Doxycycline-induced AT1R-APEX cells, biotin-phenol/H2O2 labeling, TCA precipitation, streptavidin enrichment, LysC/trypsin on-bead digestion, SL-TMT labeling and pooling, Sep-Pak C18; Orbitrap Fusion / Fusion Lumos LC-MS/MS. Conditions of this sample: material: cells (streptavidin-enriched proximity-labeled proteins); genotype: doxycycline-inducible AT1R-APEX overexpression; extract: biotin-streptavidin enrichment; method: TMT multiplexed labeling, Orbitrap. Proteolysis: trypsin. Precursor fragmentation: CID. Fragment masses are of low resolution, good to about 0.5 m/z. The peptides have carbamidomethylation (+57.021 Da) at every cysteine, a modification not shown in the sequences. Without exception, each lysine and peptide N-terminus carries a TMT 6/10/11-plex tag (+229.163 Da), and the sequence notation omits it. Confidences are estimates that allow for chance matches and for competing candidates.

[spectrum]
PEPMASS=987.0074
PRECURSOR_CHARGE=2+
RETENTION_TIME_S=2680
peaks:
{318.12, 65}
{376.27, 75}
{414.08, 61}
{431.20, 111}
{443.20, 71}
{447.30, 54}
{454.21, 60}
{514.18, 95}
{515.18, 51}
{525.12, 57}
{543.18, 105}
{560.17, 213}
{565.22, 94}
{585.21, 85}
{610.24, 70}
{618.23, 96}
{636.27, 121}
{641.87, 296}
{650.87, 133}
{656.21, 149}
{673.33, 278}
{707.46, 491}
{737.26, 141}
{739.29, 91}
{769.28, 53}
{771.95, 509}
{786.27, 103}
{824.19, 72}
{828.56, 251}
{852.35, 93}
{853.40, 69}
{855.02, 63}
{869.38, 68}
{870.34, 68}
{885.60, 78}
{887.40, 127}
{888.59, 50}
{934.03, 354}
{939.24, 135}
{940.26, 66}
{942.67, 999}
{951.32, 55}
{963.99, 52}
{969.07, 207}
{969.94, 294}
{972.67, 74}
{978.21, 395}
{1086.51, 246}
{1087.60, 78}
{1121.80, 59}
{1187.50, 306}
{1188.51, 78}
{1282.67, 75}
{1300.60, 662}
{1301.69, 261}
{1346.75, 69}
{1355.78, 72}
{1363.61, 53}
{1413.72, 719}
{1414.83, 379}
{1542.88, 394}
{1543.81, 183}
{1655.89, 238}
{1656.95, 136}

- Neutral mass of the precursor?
  1972.000 Da, calculated as (m/z − 1.00728) × 2.

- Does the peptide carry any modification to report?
  Modifications to report: none.

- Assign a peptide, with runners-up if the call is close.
  ATYATSDFTLLELNNA
Match confidence: 99%

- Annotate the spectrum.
  318.12 y_3 | 431.20 y_4 | 560.17 y_5 | 673.33 y_6 | 786.27 y_7 | 887.40 y_8 | 565.22 b_3 | 636.27 b_4 | 737.26 b_5 | 939.24 b_7 | 1086.51 b_8 | 1187.50 b_9 | 1300.60 b_10 | 1413.72 b_11 | 1542.88 b_12 | 1655.89 b_13 | 414.08 y_4-NH3 | 543.18 y_5-NH3 | 656.21 y_6-NH3 | 769.28 y_7-NH3 | 869.38 y_8-H2O | 870.34 y_8-NH3 | 618.23 b_4-H2O | 1282.67 b_10-H2O | 978.21 prec-H2O++ | 888.59 y_8 iso1 | 940.26 b_7 iso1 | 1087.60 b_8 iso1 | 1188.51 b_9 iso1 | 1301.69 b_10 iso1 | 1414.83 b_11 iso1 | 1543.81 b_12 iso1 | 1656.95 b_13 iso1